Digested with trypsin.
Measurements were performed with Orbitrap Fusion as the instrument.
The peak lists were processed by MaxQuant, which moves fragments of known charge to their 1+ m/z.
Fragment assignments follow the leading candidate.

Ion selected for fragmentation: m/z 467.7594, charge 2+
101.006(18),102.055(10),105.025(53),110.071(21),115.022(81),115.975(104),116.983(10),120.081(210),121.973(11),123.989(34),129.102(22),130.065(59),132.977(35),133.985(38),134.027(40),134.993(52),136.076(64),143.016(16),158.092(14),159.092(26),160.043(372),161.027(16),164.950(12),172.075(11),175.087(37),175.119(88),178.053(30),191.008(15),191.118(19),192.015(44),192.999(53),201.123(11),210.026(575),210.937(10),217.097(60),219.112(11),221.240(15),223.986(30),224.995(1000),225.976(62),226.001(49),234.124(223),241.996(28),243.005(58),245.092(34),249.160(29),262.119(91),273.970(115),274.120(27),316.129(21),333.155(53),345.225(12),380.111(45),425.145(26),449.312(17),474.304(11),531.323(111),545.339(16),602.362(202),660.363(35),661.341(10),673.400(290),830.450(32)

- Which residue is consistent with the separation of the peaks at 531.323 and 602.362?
  Observed difference: 71.039. Matching residue: alanine (A). Residue mass: 71.037.

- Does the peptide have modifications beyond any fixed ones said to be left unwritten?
  No, nothing to report.

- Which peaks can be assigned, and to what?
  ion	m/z
y7+	673.400
a2+	234.124
imm(F)	120.081
y6+	602.362
y5+	531.323
b2+	262.119
y1+	175.119
b3+	333.155
b2-NH3+	245.092
b3-NH3+	316.129
y1-NH3+	158.092
y4+	474.304

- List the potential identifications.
  1. NFAAGSLVR (99%)